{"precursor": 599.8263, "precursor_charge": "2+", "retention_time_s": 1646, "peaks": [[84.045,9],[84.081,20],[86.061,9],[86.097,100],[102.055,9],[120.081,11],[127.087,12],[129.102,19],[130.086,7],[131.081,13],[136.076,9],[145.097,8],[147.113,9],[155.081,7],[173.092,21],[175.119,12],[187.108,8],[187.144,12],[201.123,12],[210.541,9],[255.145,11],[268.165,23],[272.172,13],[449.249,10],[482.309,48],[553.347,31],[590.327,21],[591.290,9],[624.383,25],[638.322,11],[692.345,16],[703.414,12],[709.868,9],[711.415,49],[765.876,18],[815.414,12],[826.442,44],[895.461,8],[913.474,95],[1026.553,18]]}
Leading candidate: ATISDSAAPLPR
How sure: 99%
Not ruled out: none found
PTMs: none | Chemical formula: C51H87N15O18 | Theoretical neutral mass: 1197.6354 Da | Backbone bonds with an ion: 9 of 11 | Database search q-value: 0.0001 | Measured neutral mass: 1197.638 Da | Order not shown by the fragments: A1-T2, P9-L10
Peak identities: 86.097 is immonium L/I; 913.474 is y_9; 711.415 is y_7; 482.309 is y_4; 826.442 is y_8; 553.347 is y_5; 624.383 is y_6; 268.165 is b_3-H2O; 173.092 is b_2; 1026.553 is y_10; 272.172 is y_2; 175.119 is y_1; 201.123 is int. IS; 255.145 is y_2-NH3; 895.461 is y_9-H2O; 145.097 is a_2; 155.081 is b_2-H2O

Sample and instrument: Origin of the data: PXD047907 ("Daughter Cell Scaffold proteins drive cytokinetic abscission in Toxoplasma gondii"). Sample source (organism): Toxoplasma gondii GT1. Protease for the digest: trypsin. Mass spectrometer used: Q Exactive.